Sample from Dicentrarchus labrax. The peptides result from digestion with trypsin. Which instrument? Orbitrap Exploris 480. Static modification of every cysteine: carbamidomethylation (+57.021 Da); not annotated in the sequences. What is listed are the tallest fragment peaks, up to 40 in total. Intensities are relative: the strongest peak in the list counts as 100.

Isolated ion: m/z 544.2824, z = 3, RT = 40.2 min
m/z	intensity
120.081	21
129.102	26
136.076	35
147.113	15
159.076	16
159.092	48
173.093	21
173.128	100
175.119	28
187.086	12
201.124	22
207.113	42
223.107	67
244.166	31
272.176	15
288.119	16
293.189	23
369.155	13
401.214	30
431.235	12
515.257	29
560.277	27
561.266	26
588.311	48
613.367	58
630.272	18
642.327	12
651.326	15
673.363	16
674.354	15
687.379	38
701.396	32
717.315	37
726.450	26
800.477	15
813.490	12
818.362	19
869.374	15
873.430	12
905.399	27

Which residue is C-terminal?
R, that is, arginine.

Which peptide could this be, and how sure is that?
TLRELISTSDNPER (99%)

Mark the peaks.
b5 (613.367), y6 (717.315), y3 (401.214), y4 (515.257), y1 (175.119), y8 (905.399), b6 (726.450), y7 (818.362), b7 (813.490)

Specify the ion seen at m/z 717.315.
The peak at m/z 717.315 comes from y6, that is, the last 6 residues (SDNPER), charge 1+.